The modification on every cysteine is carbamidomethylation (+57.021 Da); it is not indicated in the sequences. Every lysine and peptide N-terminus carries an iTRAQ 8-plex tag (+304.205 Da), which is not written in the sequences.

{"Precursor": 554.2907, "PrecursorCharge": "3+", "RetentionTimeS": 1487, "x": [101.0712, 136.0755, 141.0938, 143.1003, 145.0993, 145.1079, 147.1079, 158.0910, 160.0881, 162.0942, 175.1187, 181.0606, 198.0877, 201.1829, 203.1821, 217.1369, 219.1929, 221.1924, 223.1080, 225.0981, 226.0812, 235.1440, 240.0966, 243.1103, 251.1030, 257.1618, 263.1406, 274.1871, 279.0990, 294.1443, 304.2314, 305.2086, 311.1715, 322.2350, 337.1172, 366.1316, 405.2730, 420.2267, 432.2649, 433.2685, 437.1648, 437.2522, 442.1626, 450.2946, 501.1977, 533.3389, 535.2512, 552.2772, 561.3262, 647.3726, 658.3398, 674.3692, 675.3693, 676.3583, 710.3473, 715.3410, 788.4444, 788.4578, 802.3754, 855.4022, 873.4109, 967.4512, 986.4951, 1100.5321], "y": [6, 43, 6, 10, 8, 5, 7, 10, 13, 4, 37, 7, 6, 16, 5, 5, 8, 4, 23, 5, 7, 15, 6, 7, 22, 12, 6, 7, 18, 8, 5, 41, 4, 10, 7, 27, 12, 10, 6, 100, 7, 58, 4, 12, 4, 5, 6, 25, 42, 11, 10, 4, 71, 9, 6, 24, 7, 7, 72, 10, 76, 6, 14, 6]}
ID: QQNLASYDYVR
Match confidence: confident, 99%
Mods: only the fixed ones | Formula: C66[13C]7H113N20[15N]O23 | Share of listed intensity explained: 76% | Cleavages seen: 10 of 10 | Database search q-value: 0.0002 | Taxon: Mus musculus | Neutral mass: 1659.850 Da | Order not shown by the fragments: none
Peak identities: 101.0712 = imm(Q) | 136.0755 = imm(Y) | 158.0910 = y1-NH3 | 175.1187 = y1 | 223.1080 = SY-CO internal | 235.1440 = YV-CO internal | 243.1103 = QN internal | 251.1030 = SY internal | 257.1618 = y2-NH3 | 263.1406 = YV internal | 274.1871 = y2 | 279.0990 = YD internal | 366.1316 = SYD internal | 405.2730 = a1 | 420.2267 = y3-NH3 | 433.2685 = b1 | 437.1648 = ASYD internal | 437.2522 = y3 | 442.1626 = YDY internal | 533.3389 = a2 | 535.2512 = y4-NH3 | 552.2772 = y4 | 561.3262 = b2 | 647.3726 = a3 | 658.3398 = b3-NH3 | 675.3693 = b3 | 715.3410 = y5 | 788.4578 = b4 | 802.3754 = y6 | 855.4022 = y7-H2O | 873.4109 = y7 | 986.4951 = y8 | 1100.5321 = y9

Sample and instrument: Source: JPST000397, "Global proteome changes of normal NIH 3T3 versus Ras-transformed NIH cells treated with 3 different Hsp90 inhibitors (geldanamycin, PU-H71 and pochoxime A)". Sample from Mus musculus. Experimental condition: material: cultured fibroblast cells; time: 24 h treatment; medium: DMEM with 10% fetal bovine serum; mixed in run: normal NIH-3T3 and Ras-transformed NIH-3T3 cells treated with vehicle (DMSO), geldanamycin, PU-H71 or pochoxime A. The protein sample was treated with trypsin for digestion. Tandem mass spectra were obtained on TripleTOF 5600.